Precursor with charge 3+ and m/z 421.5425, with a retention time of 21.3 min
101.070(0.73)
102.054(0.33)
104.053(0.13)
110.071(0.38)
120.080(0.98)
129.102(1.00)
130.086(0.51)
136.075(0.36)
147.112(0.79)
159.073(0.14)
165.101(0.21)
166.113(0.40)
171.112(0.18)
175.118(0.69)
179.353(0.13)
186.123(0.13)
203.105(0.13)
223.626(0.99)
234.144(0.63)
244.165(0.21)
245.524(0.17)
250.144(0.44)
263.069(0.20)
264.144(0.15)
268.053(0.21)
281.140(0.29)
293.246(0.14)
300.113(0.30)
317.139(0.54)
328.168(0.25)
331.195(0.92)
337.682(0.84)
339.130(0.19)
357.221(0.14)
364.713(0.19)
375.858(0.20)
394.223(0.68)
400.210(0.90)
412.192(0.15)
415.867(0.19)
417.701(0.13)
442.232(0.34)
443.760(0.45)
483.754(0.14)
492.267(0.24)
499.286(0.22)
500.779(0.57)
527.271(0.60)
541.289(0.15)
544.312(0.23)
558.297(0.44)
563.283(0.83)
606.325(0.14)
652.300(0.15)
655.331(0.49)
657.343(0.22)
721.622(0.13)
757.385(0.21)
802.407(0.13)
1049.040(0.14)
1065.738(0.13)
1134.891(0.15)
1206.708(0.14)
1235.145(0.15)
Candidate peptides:
* M(ox)DNVLIDDRR, probability 0.99
Modified residues: oxidation on M1
Precursor error: -2.2 ppm
From protein: Peptidyl-prolyl cis-trans isomerase-like 4 (PPIL4, Q8WUA2)
Location: 301-310
Order not fixed by the main ion series: none
Fragment assignments: 223.626 y3²⁺, 400.210 prec-CH4SO³⁺, 337.682 y5²⁺, 175.118 y1, 394.223 y6²⁺, 500.779 y8²⁺, 443.760 y7²⁺, 558.297 y9²⁺, 166.113 y2²⁺, 442.232 internal DNVL, 281.140 y4²⁺, 492.267 y8-NH3²⁺, 263.069 b2, 415.867 prec-NH3³⁺, 104.053 imm(M)

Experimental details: Sample: Homo sapiens. The protease here was trypsin. Fragmented using HCD.